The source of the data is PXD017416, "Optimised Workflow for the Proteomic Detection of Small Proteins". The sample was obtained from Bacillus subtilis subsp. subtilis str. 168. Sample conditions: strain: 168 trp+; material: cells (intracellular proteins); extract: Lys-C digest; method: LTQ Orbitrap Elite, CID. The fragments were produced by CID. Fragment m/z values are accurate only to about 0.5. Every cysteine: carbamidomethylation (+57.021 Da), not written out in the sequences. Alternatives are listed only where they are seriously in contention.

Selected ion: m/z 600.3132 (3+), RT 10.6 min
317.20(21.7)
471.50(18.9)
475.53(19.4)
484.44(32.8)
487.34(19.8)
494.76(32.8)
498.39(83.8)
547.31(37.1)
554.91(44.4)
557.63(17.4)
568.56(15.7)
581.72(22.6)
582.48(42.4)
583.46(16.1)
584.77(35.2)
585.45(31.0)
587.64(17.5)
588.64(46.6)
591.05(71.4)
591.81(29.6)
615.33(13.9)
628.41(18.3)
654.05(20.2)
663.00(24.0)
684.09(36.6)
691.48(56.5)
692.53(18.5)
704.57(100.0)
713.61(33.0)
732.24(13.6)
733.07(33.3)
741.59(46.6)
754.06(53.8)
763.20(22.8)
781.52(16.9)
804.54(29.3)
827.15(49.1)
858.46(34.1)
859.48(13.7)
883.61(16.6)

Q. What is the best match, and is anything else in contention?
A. RTVEENEHISETVKK
Certainty: 0.99
Runners-up: none

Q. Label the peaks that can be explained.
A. 498.39 [b(8) 2+]; 691.48 [y(6)]; 827.15 [b(14) 2+]; 554.91 [b(9) 2+]; 858.46 [b(7)]; 713.61 [b(12) 2+]; 804.54 [y(7)]; 663.00 [b(11) 2+]; 763.20 [b(13) 2+]; 654.05 [b(11)-H2O 2+]; 475.53 [y(4)]; 471.50 [y(8) 2+]; 692.53 [y(6) isotope]; 615.33 [b(5)]; 859.48 [b(7) isotope]

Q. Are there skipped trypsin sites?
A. No cut occurred after R1 and K14, so the count is 2.

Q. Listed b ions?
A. b5, b7, b8, b9, b11, b12, b13 and b14.

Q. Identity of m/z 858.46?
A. Identity of m/z 858.46: b(7) - the first 7 residues (RTVEENE), charge 1+.

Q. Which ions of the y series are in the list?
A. y4, y6, y7 and y8.